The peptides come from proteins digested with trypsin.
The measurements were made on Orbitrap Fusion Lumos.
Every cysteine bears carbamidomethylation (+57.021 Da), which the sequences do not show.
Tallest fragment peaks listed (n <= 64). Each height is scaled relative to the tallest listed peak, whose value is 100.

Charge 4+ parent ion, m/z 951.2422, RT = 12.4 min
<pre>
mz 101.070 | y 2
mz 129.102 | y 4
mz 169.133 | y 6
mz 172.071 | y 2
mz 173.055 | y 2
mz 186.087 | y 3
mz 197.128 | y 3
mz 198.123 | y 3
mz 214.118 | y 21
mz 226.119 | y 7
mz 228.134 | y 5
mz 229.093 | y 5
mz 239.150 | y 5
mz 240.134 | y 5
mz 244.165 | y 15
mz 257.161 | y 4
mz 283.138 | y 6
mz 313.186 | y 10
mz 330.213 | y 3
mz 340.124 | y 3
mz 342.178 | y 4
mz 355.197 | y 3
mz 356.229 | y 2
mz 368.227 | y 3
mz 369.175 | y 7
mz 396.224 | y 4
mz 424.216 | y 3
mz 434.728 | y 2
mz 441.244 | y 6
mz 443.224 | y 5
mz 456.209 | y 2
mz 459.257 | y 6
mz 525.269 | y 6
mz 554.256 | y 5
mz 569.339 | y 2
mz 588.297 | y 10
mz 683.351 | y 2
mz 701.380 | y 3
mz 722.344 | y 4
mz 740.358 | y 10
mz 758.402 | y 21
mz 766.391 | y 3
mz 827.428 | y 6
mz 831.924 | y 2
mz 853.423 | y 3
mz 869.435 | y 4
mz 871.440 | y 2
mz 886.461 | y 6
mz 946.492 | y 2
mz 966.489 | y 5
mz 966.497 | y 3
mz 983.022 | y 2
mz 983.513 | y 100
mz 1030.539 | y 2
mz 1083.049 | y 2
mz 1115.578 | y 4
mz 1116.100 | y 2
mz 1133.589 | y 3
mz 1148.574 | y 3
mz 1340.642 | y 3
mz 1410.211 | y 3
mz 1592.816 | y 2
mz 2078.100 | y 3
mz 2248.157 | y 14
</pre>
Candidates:
1. VNVQKPPFSSPTLPSHFTLTSPVGDGQPQGIESQPK (90%)
Elemental formula: C170H265N45O54 | Precursor error: +0.6 ppm | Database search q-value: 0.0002 | Order not fixed by the main ion series: V1-N2, P6-L19, T20-S21, P22-V23, G24-Q27, S33-Q34, P35-K36
Fragment assignments: immonium Q 101.070, y(1)-H2O 129.102, internal PV-CO 169.133, internal GD 173.055, internal GQ 186.087, internal PV 197.128, internal QP-CO 198.123, b(2) 214.118, internal QP 226.119, internal VQ 228.134, y(2) 244.165, internal QK 257.161, internal GQP 283.138, b(3) 313.186, internal NVQ 342.178, y(3)-NH3 355.197, internal VQK 356.229, internal PVGD 369.175, internal PQGI 396.224, b(4)-NH3 424.216, y(8)-H2O 2+ 434.728, b(4) 441.244, y(4) 459.257, internal PQGIE 525.269, internal PVGDGQ 554.256, b(5) 569.339, y(5) 588.297, internal PSHFTL 683.351, y(6) 701.380, y(7) 758.402, y(8)-NH3 869.435, y(8) 886.461, y(9)-NH3 966.489, y(9) 983.513, b(19)-H2O 2+ 1030.539, b(21) 2+ 1133.589, y(13) 1340.642, b(27) 2+ 1410.211, b(19) 2078.100, b(21)-H2O 2248.157